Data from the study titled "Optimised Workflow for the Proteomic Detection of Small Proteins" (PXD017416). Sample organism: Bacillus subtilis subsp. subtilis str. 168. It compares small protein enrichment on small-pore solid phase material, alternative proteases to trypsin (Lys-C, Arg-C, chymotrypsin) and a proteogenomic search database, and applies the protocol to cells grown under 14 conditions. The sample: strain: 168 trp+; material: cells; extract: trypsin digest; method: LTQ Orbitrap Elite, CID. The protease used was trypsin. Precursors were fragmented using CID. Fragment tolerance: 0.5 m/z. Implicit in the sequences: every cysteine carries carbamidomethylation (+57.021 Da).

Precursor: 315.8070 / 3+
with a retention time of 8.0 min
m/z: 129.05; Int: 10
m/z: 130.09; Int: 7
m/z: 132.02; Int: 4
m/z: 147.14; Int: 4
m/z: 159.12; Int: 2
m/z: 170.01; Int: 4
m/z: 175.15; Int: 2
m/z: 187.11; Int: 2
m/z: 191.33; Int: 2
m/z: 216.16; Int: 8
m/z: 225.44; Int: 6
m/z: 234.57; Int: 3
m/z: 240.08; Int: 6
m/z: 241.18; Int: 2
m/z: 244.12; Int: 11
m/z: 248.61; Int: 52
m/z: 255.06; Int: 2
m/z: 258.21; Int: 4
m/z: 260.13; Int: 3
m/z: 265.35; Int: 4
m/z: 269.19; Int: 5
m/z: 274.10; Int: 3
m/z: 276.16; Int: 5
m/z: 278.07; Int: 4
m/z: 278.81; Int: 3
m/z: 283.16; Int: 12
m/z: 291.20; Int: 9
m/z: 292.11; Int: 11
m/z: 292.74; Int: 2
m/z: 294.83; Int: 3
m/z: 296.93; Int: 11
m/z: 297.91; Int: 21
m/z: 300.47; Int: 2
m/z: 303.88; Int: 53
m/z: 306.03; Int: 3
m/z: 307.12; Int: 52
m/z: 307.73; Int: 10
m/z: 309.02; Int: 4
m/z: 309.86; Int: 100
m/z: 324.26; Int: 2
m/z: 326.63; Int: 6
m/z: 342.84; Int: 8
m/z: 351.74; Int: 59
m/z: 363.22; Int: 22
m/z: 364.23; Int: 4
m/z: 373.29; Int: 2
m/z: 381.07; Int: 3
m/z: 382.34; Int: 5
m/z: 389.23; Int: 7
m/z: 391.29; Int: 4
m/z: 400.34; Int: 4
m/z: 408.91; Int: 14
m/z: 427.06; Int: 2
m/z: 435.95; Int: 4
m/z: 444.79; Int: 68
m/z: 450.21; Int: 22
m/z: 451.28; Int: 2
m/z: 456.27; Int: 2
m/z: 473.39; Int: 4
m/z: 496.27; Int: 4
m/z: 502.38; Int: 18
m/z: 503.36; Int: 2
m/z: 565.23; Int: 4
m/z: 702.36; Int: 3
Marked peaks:
147.14,y1
276.16,y2
363.22,y3
450.21,y4
702.36,y6
351.74,y6^2
444.79,y7^2
296.93,y7^3
244.12,b2
381.07,b3
496.27,b4
248.61,b4^2
292.11,b5^2
129.05,y1-H2O
216.16,a2
283.16,y5^2 or b5-H2O^2
309.86,parent-H2O^3
159.12,immonium W
364.23,y3 M+1
451.28,y4 M+1
Interpretation: GWHDSSEK (99%)
Mods: none
Formula: C40H56N12O15
Precursor mass error: +0.4 ppm
Matched intensity: 57%
Bonds covered: 7 of 7
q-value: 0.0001
From protein: Alkyl hydroperoxide reductase C (ahpC, P80239)
Precursor neutral mass: 944.399 Da
Order not shown by the fragments: none